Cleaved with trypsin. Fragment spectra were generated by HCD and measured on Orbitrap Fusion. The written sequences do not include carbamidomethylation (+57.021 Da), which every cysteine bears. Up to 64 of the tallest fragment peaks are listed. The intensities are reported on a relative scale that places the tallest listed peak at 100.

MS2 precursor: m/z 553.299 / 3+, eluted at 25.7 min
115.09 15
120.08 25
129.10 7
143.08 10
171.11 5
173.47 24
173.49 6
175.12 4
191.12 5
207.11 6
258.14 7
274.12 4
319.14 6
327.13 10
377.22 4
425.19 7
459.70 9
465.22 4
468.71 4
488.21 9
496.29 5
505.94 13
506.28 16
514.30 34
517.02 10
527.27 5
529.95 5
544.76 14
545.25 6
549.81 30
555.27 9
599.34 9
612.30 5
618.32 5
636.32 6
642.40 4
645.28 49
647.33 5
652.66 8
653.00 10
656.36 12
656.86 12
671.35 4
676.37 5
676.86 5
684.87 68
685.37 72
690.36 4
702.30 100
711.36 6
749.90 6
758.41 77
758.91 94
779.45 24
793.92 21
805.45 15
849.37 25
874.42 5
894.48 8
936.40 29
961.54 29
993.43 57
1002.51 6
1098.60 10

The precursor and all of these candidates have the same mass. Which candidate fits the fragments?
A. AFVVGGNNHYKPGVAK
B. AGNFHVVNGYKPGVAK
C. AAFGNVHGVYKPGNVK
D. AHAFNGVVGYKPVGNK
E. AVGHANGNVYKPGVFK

Candidate C. Series b and y, matched ions: 2 for A, 2 for B, 11 for C, 5 for D and 2 for E.

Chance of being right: 99%
Peak labels:
758.91	y14++ 13C
758.41	y14++
685.37	y13++ 13C
684.87	y13++
514.30	y5+
549.81	y10++
961.54	y9+
120.08	imm(F)
793.92	y15++
506.28	y14+++ 13C
115.09	a2+
805.45	y7+
505.94	y14+++
656.86	y12++ 13C
656.36	y12++
1098.60	y10+
143.08	b2+
599.34	y11++
129.10	y1-H2O+
319.14	int FGN
749.90	y14-NH3++